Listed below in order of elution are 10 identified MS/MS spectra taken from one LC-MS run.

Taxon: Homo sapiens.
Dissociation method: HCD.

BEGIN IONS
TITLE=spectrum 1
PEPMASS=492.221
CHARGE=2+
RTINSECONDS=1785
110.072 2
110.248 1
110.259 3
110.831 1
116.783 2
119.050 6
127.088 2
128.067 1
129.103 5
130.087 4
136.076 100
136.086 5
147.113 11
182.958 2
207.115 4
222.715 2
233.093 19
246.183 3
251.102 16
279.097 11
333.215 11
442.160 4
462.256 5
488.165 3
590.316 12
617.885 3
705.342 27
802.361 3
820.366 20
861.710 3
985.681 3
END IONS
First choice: YDDQESVK
Est. probability: 0.99
PTMs: none
Explained intensity: 78%
Protein's organism: Homo sapiens
Ions assigned: 147.113 (y1+) | 246.183 (y2+) | 333.215 (y3+) | 462.256 (y4+) | 590.316 (y5+) | 705.342 (y6+) | 820.366 (y7+) | 279.097 (b2+) | 129.103 (y1-H2O+) | 130.087 (y1-NH3+) | 802.361 (y7-H2O+) | 251.102 (a2+) | 488.165 (internal DDQE) | 136.076 (imm. Y)

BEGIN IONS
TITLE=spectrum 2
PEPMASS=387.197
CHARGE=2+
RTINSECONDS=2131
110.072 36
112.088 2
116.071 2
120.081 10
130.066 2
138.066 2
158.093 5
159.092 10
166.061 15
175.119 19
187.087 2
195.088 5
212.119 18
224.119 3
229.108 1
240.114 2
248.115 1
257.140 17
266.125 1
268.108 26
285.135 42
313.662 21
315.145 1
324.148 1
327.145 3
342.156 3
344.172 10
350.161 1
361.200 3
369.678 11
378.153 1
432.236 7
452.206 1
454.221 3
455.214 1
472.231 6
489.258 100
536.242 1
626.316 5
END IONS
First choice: FHGAWR
Est. probability: 0.99
PTMs: none
Explained intensity: 76%
Protein's organism: Homo sapiens
Ions assigned: 175.119 (y1+) | 361.200 (y2+) | 432.236 (y3+) | 489.258 (y4+) | 626.316 (y5+) | 313.662 (y5++) | 285.135 (b2+) | 342.156 (b3+) | 158.093 (y1-NH3+) | 344.172 (y2-NH3+) | 472.231 (y4-NH3+) | 324.148 (b3-H2O+) | 257.140 (a2+) | 195.088 (internal HG) | 266.125 (internal HGA) | 315.145 (internal GAW) | 452.206 (internal HGAW) | 110.072 (imm. H) | 112.088 (imm. R-NH3) | 120.081 (imm. F) | 159.092 (imm. W)

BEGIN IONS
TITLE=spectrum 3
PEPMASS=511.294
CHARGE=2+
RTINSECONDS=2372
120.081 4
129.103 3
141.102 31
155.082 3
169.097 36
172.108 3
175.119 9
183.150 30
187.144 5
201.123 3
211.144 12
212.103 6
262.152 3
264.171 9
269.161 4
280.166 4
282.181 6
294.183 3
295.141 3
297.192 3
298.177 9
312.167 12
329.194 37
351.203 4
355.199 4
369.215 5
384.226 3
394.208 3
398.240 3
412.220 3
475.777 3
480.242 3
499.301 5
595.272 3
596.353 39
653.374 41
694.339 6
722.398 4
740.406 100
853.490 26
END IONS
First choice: APISGPGIPGR
Est. probability: 0.99
PTMs: none
Explained intensity: 89%
Protein's organism: Homo sapiens
Ions assigned: 175.119 (y1+) | 329.194 (y3+) | 499.301 (y5+) | 596.353 (y6+) | 653.374 (y7+) | 740.406 (y8+) | 853.490 (y9+) | 475.777 (y10++) | 169.097 (b2+) | 282.181 (b3+) | 369.215 (b4+) | 312.167 (y3-NH3+) | 722.398 (y8-H2O+) | 264.171 (b3-H2O+) | 351.203 (b4-H2O+) | 141.102 (a2+) | 155.082 (internal GP) | 183.150 (internal PI-CO) | 201.123 (internal IS) | 211.144 (internal PI) | 212.103 (internal GPG) | 280.166 (internal PIS-H2O) | 298.177 (internal PIS) | 355.199 (internal PISG)

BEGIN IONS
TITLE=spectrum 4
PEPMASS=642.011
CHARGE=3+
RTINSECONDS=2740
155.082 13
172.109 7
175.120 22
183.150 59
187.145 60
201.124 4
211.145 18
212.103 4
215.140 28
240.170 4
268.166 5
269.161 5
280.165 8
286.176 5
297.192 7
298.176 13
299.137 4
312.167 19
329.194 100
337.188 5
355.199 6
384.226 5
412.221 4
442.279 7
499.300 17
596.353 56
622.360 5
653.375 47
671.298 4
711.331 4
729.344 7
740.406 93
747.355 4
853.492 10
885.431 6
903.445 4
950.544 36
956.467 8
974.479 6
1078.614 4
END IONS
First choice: TLASSETGVGAPISGPGIPGR
Est. probability: 0.99
PTMs: none
Explained intensity: 93%
Protein's organism: Homo sapiens
Ions assigned: 175.120 (y1+) | 329.194 (y3+) | 442.279 (y4+) | 499.300 (y5+) | 596.353 (y6+) | 653.375 (y7+) | 740.406 (y8+) | 853.492 (y9+) | 950.544 (y10+) | 215.140 (b2+) | 286.176 (b3+) | 747.355 (b8+) | 903.445 (b10+) | 974.479 (b11+) | 312.167 (y3-NH3+) | 268.166 (b3-H2O+) | 355.199 (b4-H2O+) | 729.344 (b8-H2O+) | 885.431 (b10-H2O+) | 956.467 (b11-H2O+) | 187.145 (a2+) | 155.082 (internal GP) | 183.150 (internal PI-CO) | 201.124 (internal IS) | 211.145 (internal PI) | 212.103 (internal GPG) | 280.165 (internal PIS-H2O) | 298.176 (internal PIS) | 299.137 (internal SGPG)

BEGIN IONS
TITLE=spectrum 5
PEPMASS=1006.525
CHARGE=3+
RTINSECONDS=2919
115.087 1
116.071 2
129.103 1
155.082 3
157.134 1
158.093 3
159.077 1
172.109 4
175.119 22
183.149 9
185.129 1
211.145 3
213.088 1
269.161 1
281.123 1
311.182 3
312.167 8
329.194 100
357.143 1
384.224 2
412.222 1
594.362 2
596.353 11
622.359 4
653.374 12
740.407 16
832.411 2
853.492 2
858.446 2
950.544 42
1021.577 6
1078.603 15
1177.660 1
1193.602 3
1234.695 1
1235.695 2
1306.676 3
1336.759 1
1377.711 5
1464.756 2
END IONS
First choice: MGIPTFGRSFTLASSETGVGAPISGPGIPGR
Est. probability: 0.90
PTMs: none
Explained intensity: 86%
Protein's organism: Homo sapiens
Ions assigned: 175.119 (y1+) | 329.194 (y3+) | 596.353 (y6+) | 653.374 (y7+) | 740.407 (y8+) | 853.492 (y9+) | 950.544 (y10+) | 1021.577 (y11+) | 1078.603 (y12+) | 1234.695 (y14+) | 158.093 (y1-NH3+) | 311.182 (y3-H2O+) | 312.167 (y3-NH3+) | 155.082 (internal GP) | 157.134 (internal LA-CO) | 159.077 (internal AS) | 183.149 (internal IP-CO) | 185.129 (internal LA) | 211.145 (internal IP)

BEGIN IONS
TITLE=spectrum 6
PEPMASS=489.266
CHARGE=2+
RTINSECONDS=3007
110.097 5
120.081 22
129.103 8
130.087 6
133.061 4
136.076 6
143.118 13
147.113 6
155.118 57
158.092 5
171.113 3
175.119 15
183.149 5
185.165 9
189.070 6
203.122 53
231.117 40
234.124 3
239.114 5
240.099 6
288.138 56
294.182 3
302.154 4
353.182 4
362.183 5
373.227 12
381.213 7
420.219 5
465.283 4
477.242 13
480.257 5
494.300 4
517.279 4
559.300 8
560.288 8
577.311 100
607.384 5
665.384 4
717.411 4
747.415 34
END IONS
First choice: VMGIPTFGR
Est. probability: 0.99
PTMs: none
Explained intensity: 66%
Protein's organism: Homo sapiens
Ions assigned: 175.119 (y1+) | 480.257 (y4+) | 577.311 (y5+) | 747.415 (y7+) | 231.117 (b2+) | 288.138 (b3+) | 158.092 (y1-NH3+) | 362.183 (y3-NH3+) | 559.300 (y5-H2O+) | 560.288 (y5-NH3+) | 203.122 (a2+) | 143.118 (internal GI-CO) | 171.113 (internal GI) | 189.070 (internal MG) | 302.154 (internal MGI) | 120.081 (imm. F)

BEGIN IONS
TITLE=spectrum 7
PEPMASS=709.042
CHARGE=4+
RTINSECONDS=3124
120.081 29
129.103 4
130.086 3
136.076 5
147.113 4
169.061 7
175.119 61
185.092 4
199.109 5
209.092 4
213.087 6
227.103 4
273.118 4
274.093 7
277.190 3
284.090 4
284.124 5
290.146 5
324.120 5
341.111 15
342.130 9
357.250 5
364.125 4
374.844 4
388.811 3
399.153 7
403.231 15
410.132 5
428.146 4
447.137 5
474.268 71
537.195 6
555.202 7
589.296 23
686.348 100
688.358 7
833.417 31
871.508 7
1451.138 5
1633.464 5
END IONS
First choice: C[Carbamidomethyl]YYTSWSQYREGDGSC[Carbamidomethyl]FPDALDR
Est. probability: 0.90
PTMs: carbamidomethylation on C1 and carbamidomethylation on C16
Explained intensity: 71%
Protein's organism: Homo sapiens
Ions assigned: 175.119 (y1+) | 290.146 (y2+) | 403.231 (y3+) | 474.268 (y4+) | 589.296 (y5+) | 686.348 (y6+) | 833.417 (y7+) | 273.118 (y2-NH3+) | 185.092 (internal PD-CO) | 213.087 (internal PD) | 284.124 (internal PDA) | 120.081 (imm. F) | 136.076 (imm. Y)

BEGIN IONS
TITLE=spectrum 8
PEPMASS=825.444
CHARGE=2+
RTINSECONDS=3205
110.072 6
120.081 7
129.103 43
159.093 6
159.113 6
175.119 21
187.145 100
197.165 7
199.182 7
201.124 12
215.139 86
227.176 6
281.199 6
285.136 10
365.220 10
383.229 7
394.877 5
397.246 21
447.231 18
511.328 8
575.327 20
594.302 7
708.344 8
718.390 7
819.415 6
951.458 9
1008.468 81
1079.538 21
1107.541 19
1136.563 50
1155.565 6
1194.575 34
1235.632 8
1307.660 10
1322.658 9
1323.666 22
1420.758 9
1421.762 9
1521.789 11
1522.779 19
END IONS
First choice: KTLLSVGGWNFGSQR
Est. probability: 0.99
PTMs: none
Explained intensity: 35%
Protein's organism: Homo sapiens
Ions assigned: 175.119 (y1+) | 447.231 (y4+) | 594.302 (y5+) | 708.344 (y6+) | 951.458 (y8+) | 1008.468 (y9+) | 1107.541 (y10+) | 1194.575 (y11+) | 1307.660 (y12+) | 1420.758 (y13+) | 1521.789 (y14+) | 120.081 (imm. F) | 159.093 (imm. W) | 1421.762 (y13+ iso1) | 1522.779 (y14+ iso1)

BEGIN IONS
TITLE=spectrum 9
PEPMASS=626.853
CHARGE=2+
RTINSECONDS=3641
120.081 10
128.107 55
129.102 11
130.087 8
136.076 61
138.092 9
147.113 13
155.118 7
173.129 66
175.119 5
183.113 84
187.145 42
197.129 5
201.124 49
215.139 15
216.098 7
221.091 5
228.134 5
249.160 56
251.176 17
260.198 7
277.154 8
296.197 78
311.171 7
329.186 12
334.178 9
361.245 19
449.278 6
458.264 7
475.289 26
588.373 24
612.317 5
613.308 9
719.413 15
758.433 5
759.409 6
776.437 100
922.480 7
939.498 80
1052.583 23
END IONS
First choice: VTLYGMLNTLK
Est. probability: 0.99
PTMs: none
Explained intensity: 85%
Protein's organism: Homo sapiens
Ions assigned: 147.113 (y1+) | 260.198 (y2+) | 361.245 (y3+) | 475.289 (y4+) | 588.373 (y5+) | 719.413 (y6+) | 776.437 (y7+) | 939.498 (y8+) | 1052.583 (y9+) | 201.124 (b2+) | 129.102 (y1-H2O+) | 130.087 (y1-NH3+) | 458.264 (y4-NH3+) | 759.409 (y7-NH3+) | 922.480 (y8-NH3+) | 183.113 (b2-H2O+) | 296.197 (b3-H2O+) | 173.129 (a2+) | 187.145 (internal TL-CO) | 197.129 (internal TL-H2O) | 215.139 (internal TL) | 216.098 (internal NT) | 221.091 (internal YG) | 228.134 (internal LN) | 249.160 (internal LY-CO) | 277.154 (internal LY) | 334.178 (internal LYG) | 136.076 (imm. Y)

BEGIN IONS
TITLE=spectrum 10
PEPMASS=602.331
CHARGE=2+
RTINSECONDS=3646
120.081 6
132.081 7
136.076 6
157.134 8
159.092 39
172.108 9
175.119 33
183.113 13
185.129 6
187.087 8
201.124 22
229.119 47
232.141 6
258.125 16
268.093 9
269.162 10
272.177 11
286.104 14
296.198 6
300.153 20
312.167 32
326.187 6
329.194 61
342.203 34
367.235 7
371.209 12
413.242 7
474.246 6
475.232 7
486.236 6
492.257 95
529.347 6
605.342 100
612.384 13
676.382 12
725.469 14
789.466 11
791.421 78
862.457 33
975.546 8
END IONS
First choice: LDLAWLYPGR
Est. probability: 0.99
PTMs: none
Explained intensity: 81%
Protein's organism: Homo sapiens
Ions assigned: 175.119 (y1+) | 232.141 (y2+) | 329.194 (y3+) | 492.257 (y4+) | 605.342 (y5+) | 791.421 (y6+) | 862.457 (y7+) | 975.546 (y8+) | 229.119 (b2+) | 342.203 (b3+) | 413.242 (b4+) | 312.167 (y3-NH3+) | 474.246 (y4-H2O+) | 475.232 (y4-NH3+) | 201.124 (a2+) | 157.134 (internal LA-CO) | 185.129 (internal LA) | 258.125 (internal AW) | 300.153 (internal DLA) | 371.209 (internal LAW) | 486.236 (internal DLAW) | 136.076 (imm. Y) | 159.092 (imm. W)